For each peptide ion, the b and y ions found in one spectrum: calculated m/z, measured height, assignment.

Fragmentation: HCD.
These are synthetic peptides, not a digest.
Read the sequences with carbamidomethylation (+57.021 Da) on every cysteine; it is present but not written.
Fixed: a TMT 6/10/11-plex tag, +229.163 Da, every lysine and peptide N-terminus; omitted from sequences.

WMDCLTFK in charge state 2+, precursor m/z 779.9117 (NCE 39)
1. x: 376.276, i: 709, ion: y1
2. x: 416.250, i: 759, ion: b1
3. x: 523.344, i: 509, ion: y2
4. x: 547.290, i: 290, ion: b2
5. x: 624.392, i: 529, ion: y3
6. x: 662.317, i: 999, ion: b3
7. x: 737.476, i: 160, ion: y4
8. x: 822.348, i: 320, ion: b4
9. x: 897.507, i: 470, ion: y5
10. x: 935.432, i: 220, ion: b5
11. x: 1012.534, i: 220, ion: y6
12. x: 1036.479, i: 170, ion: b6
13. x: 1143.574, i: 220, ion: y7
14. x: 1183.548, i: 60, ion: b7

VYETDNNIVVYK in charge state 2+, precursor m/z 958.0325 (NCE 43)
1. x: 329.239, i: 999, ion: b1
2. x: 376.276, i: 490, ion: y1
3. x: 492.302, i: 310, ion: b2
4. x: 539.339, i: 430, ion: y2
5. x: 621.345, i: 280, ion: b3
6. x: 638.407, i: 210, ion: y3
7. x: 722.392, i: 80, ion: b4
8. x: 737.476, i: 100, ion: y4
9. x: 837.419, i: 290, ion: b5
10. x: 850.560, i: 30, ion: y5
11. x: 951.462, i: 170, ion: b6
12. x: 964.603, i: 10, ion: y6
13. x: 1065.505, i: 330, ion: b7
14. x: 1078.646, i: 10, ion: y7
15. x: 1178.589, i: 90, ion: b8
16. x: 1277.657, i: 40, ion: b9

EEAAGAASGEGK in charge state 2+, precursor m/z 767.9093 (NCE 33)
1. x: 359.213, i: 589, ion: b1
2. x: 433.297, i: 999, ion: y2
3. x: 488.255, i: 699, ion: b2
4. x: 559.292, i: 909, ion: b3
5. x: 619.361, i: 230, ion: y4
6. x: 630.330, i: 759, ion: b4
7. x: 687.351, i: 210, ion: b5
8. x: 706.393, i: 649, ion: y5
9. x: 758.388, i: 599, ion: b6
10. x: 777.430, i: 569, ion: y6
11. x: 905.489, i: 629, ion: y8
12. x: 976.526, i: 529, ion: y9
13. x: 1047.563, i: 859, ion: y10
14. x: 1102.521, i: 240, ion: b10
15. x: 1176.606, i: 350, ion: y11

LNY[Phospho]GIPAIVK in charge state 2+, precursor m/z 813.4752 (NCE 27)
1. x: 343.254, i: 330, ion: b1
2. x: 376.276, i: 519, ion: y1
3. x: 457.297, i: 70, ion: b2
4. x: 475.344, i: 310, ion: y2
5. x: 588.428, i: 130, ion: y3
6. x: 700.327, i: 70, ion: b3
7. x: 756.518, i: 999, ion: y5
8. x: 757.348, i: 60, ion: b4
9. x: 870.432, i: 789, ion: b5
10. x: 926.624, i: 60, ion: y7
11. x: 1038.522, i: 70, ion: b7
12. x: 1151.606, i: 110, ion: b8
13. x: 1169.653, i: 30, ion: y8
14. x: 1250.675, i: 120, ion: b9
15. x: 1283.696, i: 90, ion: y9

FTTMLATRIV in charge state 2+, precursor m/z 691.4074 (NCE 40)
1. x: 118.086, i: 20, ion: y1
2. x: 231.170, i: 170, ion: y2
3. x: 377.239, i: 500, ion: b1
4. x: 387.271, i: 90, ion: y3
5. x: 478.286, i: 220, ion: b2
6. x: 488.319, i: 70, ion: y4
7. x: 559.356, i: 120, ion: y5
8. x: 576.326, i: 509, ion: b8^2+
9. x: 579.334, i: 480, ion: b3
10. x: 632.868, i: 60, ion: b9^2+
11. x: 672.440, i: 140, ion: y6
12. x: 710.374, i: 999, ion: b4
13. x: 803.481, i: 100, ion: y7
14. x: 823.459, i: 679, ion: b5
15. x: 894.496, i: 400, ion: b6
16. x: 904.528, i: 180, ion: y8
17. x: 995.543, i: 120, ion: b7
18. x: 1005.576, i: 370, ion: y9

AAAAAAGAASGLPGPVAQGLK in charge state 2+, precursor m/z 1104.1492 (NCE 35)
1. x: 301.207, i: 150, ion: b1
2. x: 372.244, i: 220, ion: b2
3. x: 376.276, i: 230, ion: y1
4. x: 443.282, i: 300, ion: b3
5. x: 489.360, i: 70, ion: y2
6. x: 514.319, i: 380, ion: b4
7. x: 546.381, i: 240, ion: y3
8. x: 585.356, i: 390, ion: b5
9. x: 656.393, i: 300, ion: b6
10. x: 674.440, i: 150, ion: y4
11. x: 713.414, i: 240, ion: b7
12. x: 745.477, i: 250, ion: y5
13. x: 784.451, i: 280, ion: b8
14. x: 855.489, i: 210, ion: b9
15. x: 941.598, i: 140, ion: y7
16. x: 942.521, i: 130, ion: b10
17. x: 998.620, i: 100, ion: y8
18. x: 999.542, i: 260, ion: b11
19. x: 1095.672, i: 999, ion: y9
20. x: 1112.626, i: 390, ion: b12
21. x: 1208.756, i: 30, ion: y10
22. x: 1265.778, i: 80, ion: y11
23. x: 1352.810, i: 120, ion: y12
24. x: 1423.847, i: 90, ion: y13
25. x: 1494.884, i: 20, ion: y14
26. x: 1551.906, i: 90, ion: y15
27. x: 1622.943, i: 70, ion: y16
28. x: 1693.980, i: 20, ion: y17
29. x: 1765.017, i: 20, ion: y18

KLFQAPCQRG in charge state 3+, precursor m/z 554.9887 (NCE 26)
1. x: 294.218, i: 120, ion: b1^2+
2. x: 350.760, i: 270, ion: b2^2+
3. x: 424.294, i: 480, ion: b3^2+
4. x: 488.323, i: 679, ion: b4^2+
5. x: 523.842, i: 999, ion: b5^2+
6. x: 617.282, i: 539, ion: y5
7. x: 652.383, i: 270, ion: b7^2+
8. x: 688.320, i: 280, ion: y6
9. x: 716.413, i: 110, ion: b8^2+
10. x: 816.378, i: 310, ion: y7
11. x: 963.447, i: 160, ion: y8
12. x: 1046.676, i: 60, ion: b5
13. x: 1076.531, i: 100, ion: y9

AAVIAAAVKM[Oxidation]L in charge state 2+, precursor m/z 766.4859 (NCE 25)
1. x: 301.207, i: 450, ion: b1
2. x: 372.244, i: 579, ion: b2
3. x: 471.313, i: 999, ion: b3
4. x: 584.397, i: 889, ion: b4
5. x: 616.386, i: 60, ion: y10^2+
6. x: 627.421, i: 849, ion: b9^2+
7. x: 636.395, i: 380, ion: y3
8. x: 655.434, i: 569, ion: b5
9. x: 700.939, i: 589, ion: b10^2+
10. x: 726.471, i: 599, ion: b6
11. x: 797.508, i: 440, ion: b7
12. x: 806.501, i: 390, ion: y5
13. x: 877.538, i: 340, ion: y6
14. x: 896.577, i: 290, ion: b8
15. x: 948.575, i: 529, ion: y7
16. x: 1061.659, i: 440, ion: y8
17. x: 1160.727, i: 210, ion: y9
18. x: 1231.765, i: 160, ion: y10

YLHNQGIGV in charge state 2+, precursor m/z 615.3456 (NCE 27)
1. x: 175.108, i: 20, ion: y2
2. x: 288.192, i: 10, ion: y3
3. x: 345.213, i: 20, ion: y4
4. x: 379.213, i: 70, ion: b4^2+
5. x: 393.234, i: 10, ion: b1
6. x: 443.243, i: 300, ion: b5^2+
7. x: 471.753, i: 999, ion: b6^2+
8. x: 473.272, i: 40, ion: y5
9. x: 506.318, i: 50, ion: b2
10. x: 528.295, i: 809, ion: b7^2+
11. x: 556.806, i: 380, ion: b8^2+
12. x: 587.315, i: 30, ion: y6
13. x: 643.377, i: 110, ion: b3
14. x: 724.374, i: 10, ion: y7
15. x: 757.419, i: 60, ion: b4
16. x: 885.478, i: 30, ion: b5
17. x: 942.500, i: 20, ion: b6